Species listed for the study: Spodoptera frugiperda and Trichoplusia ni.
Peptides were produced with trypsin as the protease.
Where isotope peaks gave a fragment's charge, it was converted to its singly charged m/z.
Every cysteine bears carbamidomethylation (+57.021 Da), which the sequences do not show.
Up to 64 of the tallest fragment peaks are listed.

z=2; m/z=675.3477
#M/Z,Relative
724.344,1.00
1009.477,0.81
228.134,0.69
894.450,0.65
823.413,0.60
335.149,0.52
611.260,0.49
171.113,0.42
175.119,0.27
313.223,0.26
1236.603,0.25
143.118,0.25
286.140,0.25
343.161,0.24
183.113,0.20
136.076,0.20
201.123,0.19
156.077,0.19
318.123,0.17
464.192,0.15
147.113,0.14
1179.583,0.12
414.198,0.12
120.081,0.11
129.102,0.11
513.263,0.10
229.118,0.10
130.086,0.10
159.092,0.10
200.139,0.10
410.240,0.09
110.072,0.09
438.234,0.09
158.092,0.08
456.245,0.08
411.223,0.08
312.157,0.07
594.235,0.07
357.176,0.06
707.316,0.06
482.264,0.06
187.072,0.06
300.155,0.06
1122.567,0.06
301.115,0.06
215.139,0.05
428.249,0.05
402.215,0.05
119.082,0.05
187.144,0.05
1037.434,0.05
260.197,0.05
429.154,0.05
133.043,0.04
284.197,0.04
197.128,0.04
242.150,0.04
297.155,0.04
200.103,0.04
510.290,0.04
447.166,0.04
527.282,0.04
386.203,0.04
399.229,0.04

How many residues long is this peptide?
12 residues long.

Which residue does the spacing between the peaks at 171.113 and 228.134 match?
Observed 57.021, residue mass 57.021, matched to glycine (G).

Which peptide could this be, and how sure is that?
1) LGGLDAVLFECR, 99%

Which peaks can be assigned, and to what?
  120.081 immonium F
  133.043 immonium C(cam)
  143.118 a2
  158.092 y1-NH3
  171.113 b2
  175.119 y1
  187.072 internal-DA
  200.139 a3
  201.123 internal-LD-CO
  228.134 b3
  229.118 internal-LD
  284.197 internal-AVL
  286.140 internal-GLD
  300.155 internal-LDA
  318.123 y2-NH3
  335.149 y2
  343.161 internal-GGLD
  357.176 internal-GLDA
  428.249 a5
  438.234 b5-H2O
  447.166 y3-NH3
  456.245 b5
  464.192 y3
  527.282 b6
  594.235 y4-NH3
  611.260 y4
  707.316 y5-NH3
  724.344 y5
  823.413 y6
  894.450 y7
  1009.477 y8
  1122.567 y9
  1179.583 y10
  1236.603 y11

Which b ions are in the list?
b2, b3, b5 and b6.

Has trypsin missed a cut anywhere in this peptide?
None.

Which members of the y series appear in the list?
y1, y2, y3, y4, y5, y6, y7, y8, y9, y10 and y11.